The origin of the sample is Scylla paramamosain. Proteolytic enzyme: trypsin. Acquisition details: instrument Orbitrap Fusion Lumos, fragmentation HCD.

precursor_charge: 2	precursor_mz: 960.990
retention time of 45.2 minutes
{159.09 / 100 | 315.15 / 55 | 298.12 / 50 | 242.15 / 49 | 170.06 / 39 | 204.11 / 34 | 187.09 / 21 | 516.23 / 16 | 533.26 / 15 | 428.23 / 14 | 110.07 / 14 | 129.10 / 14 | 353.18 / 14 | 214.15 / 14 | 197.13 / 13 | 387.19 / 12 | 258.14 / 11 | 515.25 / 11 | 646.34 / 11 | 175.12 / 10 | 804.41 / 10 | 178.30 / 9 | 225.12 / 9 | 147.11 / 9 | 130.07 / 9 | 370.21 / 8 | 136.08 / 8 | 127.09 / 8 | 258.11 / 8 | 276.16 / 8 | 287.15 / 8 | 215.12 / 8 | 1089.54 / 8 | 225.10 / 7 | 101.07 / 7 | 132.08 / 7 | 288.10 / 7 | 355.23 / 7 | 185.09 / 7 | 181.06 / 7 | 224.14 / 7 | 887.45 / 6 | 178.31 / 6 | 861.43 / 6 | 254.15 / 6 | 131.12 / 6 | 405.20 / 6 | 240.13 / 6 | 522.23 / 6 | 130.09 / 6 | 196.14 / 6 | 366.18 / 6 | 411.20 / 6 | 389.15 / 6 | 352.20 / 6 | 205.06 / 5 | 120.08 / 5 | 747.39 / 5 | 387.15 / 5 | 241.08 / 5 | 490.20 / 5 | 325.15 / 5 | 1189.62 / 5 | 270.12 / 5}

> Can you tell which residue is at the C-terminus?
Lysine, written K.

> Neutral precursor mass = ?
1919.965 Da, from (m/z − 1.00728) × 2.

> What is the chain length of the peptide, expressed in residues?
Peptide length = 16 residues.

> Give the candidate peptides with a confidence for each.
WQLQIVTTM(+15.99)GTIQEEK 0.99

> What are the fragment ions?
159.09 (immonium W); 315.15 (b2); 298.12 (b2-NH3); 242.15 (int QL); 516.23 (y4-NH3); 533.26 (y4); 428.23 (b3); 129.10 (y1-H2O); 214.15 (int QL-CO); 387.19 (y3-H2O); 258.14 (y2-H2O); 515.25 (y4-H2O); 646.34 (y5); 804.41 (y7); 147.11 (y1); 370.21 (int QLQ); 258.11 (int QE); 276.16 (y2); 287.15 (a2); 1089.54 (y10-CH4SO); 101.07 (immonium Q); 355.23 (int LQI); 887.45 (y8-CH4SO); 405.20 (y3); 130.09 (y1-NH3); 411.20 (b3-NH3); 205.06 (int M(+15.99)G); 747.39 (y6); 387.15 (int QEE)

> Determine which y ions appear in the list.
y1, y2, y3, y4, y5, y6 and y7.

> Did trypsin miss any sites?
Missed sites: 0.